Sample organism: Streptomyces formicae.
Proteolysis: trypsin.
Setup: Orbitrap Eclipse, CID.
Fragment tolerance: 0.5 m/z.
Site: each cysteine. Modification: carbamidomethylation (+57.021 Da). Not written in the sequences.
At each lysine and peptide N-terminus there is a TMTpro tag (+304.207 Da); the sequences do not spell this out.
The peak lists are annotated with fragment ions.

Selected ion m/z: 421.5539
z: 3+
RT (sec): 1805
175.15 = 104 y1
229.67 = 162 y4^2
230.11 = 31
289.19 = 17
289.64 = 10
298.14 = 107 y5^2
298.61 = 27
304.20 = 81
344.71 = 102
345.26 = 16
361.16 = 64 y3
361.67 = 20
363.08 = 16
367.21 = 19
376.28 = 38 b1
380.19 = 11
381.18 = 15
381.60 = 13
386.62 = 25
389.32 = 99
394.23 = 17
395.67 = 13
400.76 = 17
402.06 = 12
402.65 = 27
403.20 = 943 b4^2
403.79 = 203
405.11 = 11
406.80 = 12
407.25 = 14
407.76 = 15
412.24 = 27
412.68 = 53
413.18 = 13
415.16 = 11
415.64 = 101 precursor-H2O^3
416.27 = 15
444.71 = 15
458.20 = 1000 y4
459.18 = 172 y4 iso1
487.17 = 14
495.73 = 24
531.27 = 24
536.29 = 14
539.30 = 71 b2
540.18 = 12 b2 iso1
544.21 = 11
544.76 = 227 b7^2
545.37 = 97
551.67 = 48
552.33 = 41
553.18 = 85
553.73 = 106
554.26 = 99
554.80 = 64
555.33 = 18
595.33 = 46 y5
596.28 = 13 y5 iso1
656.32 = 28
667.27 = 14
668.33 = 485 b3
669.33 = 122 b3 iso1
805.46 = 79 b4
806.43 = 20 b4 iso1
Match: AYEHPADR - 0.99
Intensity explained: 69% | Neutral mass: 1261.640 Da